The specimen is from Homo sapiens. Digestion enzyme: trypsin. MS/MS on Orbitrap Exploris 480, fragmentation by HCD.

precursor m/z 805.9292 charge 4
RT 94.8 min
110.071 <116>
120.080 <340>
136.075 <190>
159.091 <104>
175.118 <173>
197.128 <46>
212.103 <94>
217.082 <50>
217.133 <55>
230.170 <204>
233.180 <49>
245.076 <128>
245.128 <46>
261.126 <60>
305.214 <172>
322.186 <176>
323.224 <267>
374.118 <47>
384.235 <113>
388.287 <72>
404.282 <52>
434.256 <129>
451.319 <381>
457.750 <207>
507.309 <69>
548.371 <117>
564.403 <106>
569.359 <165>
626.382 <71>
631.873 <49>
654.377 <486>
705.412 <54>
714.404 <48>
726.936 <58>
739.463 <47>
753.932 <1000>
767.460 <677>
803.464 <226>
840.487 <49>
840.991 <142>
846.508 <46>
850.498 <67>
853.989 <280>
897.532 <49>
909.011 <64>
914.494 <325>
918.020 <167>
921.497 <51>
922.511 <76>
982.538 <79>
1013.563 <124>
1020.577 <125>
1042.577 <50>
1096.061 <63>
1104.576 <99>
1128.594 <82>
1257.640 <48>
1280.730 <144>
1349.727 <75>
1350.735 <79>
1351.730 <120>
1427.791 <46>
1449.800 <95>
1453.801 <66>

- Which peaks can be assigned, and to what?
  y1+ (451.319); y2+ (564.403); y5+ (922.511); y8++ (631.873); y9++ (705.412); y10++ (753.932); y11++ (803.464); y12++ (853.989); y13++ (918.020); y14++ (982.538); y16++ (1104.576); b2+ (507.309); b3+ (654.377); b4+ (767.460); b5+ (914.494); b6+ (1013.563); b7+ (1128.594); b8+ (1257.640); y13-H2O++ (909.011); y16-NH3++ (1096.061); b5-CH4SO+ (850.498); a3+ (626.382); a4+ (739.463); internal-VP (197.128); internal-DE-CO (217.082); internal-PF-CO (217.133); internal-DE (245.076); internal-PF (245.128); internal-LM[+15.9949] (261.126); internal-DEE (374.118); imm(F) (120.080); whole tag (305.214)

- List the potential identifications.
  [+304.2071]-TTFLM[+15.9949]VDEEQTVPFALRDENLK[+304.2071] (prob. 99%)

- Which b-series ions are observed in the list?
  b2, b3, b4, b5, b6, b7 and b8.

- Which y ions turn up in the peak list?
  y1, y2, y5, y8, y9, y10, y11, y12, y13, y14 and y16.

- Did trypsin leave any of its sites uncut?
  After R17; 1 in total.

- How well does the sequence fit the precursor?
  Referenced to the computed m/z of 805.9318, the error is -3.3 ppm.